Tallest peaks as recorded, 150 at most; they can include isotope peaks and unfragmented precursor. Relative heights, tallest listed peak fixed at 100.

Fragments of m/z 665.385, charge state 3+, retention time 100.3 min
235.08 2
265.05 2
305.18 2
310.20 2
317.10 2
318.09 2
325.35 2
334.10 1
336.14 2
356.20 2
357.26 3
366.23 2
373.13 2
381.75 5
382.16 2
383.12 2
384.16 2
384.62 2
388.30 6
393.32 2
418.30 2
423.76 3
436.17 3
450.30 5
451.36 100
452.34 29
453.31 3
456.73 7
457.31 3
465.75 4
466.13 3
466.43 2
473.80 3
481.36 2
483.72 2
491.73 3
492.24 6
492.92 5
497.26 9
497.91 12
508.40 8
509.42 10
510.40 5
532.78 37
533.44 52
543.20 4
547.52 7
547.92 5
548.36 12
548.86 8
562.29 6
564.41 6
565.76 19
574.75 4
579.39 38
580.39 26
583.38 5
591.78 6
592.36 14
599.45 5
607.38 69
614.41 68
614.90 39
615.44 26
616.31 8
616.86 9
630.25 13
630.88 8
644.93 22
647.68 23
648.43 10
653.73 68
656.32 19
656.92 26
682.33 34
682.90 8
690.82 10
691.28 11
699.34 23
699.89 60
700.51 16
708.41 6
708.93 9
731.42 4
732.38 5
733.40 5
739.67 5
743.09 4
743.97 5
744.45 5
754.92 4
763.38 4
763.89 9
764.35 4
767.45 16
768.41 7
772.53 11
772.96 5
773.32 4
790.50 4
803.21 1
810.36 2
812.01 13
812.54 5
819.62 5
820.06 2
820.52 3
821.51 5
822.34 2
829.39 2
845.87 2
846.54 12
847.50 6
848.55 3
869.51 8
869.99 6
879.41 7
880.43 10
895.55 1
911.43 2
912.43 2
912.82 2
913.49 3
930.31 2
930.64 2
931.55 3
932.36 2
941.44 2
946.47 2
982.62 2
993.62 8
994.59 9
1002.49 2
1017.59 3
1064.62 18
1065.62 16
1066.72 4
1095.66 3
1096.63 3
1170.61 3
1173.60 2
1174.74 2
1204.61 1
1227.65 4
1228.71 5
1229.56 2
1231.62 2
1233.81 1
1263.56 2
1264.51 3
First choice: [TMTpro]-IISDIFAYTSQK[TMTpro]
Assignment confidence: confident
PTMs: a TMTpro tag on the N-terminus and a TMTpro tag on K12
Theoretical neutral mass: 1993.1381 Da
Intensity explained: 26%
Neutral mass: 1993.133 Da
Fragment matches:
| m/z | ion |
|---|---|
| 418.30 | b1 |
| 451.36 | y1 |
| 452.34 | y1+i |
| 497.26 | b6²⁺ |
| 532.78 | b7²⁺ |
| 579.39 | y2 |
| 614.41 | b8²⁺ |
| 767.45 | y4 |
| 768.41 | y4+i |
| 772.53 | b11²⁺ |
| 846.54 | b5 |
| 847.50 | b5+i |
| 993.62 | b6 |
| 1064.62 | b7 |
| 1227.65 | b8 |

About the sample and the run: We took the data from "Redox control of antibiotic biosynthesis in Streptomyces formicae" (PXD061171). Sample source (organism): Streptomyces formicae. Conditions of this sample: material: whole-cell biomass; medium: SFM agar; time: 5 days growth. Enzymatic digestion was performed using trypsin. Run on Orbitrap Eclipse, fragmented with CID. MS2 resolution: low (0.5 m/z tolerance).